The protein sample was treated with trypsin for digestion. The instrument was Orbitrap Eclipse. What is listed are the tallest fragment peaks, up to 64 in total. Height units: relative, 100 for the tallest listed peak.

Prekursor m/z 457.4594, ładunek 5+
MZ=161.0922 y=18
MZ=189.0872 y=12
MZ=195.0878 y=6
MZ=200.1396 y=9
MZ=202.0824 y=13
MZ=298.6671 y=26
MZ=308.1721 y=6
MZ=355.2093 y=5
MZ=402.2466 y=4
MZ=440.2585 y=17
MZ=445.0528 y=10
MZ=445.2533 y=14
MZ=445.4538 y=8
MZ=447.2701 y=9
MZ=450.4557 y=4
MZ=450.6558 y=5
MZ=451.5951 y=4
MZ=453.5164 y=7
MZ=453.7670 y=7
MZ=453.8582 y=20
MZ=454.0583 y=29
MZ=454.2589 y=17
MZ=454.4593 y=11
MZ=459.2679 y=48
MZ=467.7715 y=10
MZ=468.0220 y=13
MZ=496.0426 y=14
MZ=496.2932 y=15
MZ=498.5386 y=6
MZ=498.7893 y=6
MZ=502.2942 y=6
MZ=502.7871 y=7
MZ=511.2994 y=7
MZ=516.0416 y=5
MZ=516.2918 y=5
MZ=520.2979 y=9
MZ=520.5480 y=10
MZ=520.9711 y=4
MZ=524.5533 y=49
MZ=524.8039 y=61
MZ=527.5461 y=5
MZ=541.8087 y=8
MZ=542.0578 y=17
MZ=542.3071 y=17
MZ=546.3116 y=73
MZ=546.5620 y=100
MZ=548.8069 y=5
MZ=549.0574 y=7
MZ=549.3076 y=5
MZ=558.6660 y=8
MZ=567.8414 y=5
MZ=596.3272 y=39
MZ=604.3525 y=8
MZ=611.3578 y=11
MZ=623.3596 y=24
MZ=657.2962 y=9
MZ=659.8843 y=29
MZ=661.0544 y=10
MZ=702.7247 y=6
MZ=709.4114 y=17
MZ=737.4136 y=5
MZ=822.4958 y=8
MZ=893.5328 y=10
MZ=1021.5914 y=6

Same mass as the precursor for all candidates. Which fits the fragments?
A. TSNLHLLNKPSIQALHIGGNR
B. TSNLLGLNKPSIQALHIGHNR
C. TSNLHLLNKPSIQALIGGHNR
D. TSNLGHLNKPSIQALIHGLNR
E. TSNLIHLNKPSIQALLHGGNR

Pick D, TSNLGHLNKPSIQALIHGLNR. Matched ions (b and y): 8 for A, 5 for B, 7 for C, 21 for D and 7 for E.

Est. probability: 99%
Ions assigned:
402.2466: y3
459.2679: y4
596.3272: y5
298.6671: y5++
709.4114: y6
355.2093: y6++
822.4958: y7
893.5328: y8
447.2701: y8++
1021.5914: y9
511.2994: y9++
567.8414: y10++
611.3578: y11++
659.8843: y12++
440.2585: y12+++
520.9711: y14+++
558.6660: y15+++
604.3525: y16+++
623.3596: y17+++
661.0544: y18+++
189.0872: b2
502.7871: y9-NH3++
161.0922: a2
453.8582: parent-H2O^5
454.0583: parent-NH3^5
308.1721: internal LGH
454.2589: parent-NH3^5 M+1
454.4593: parent-NH3^5 M+2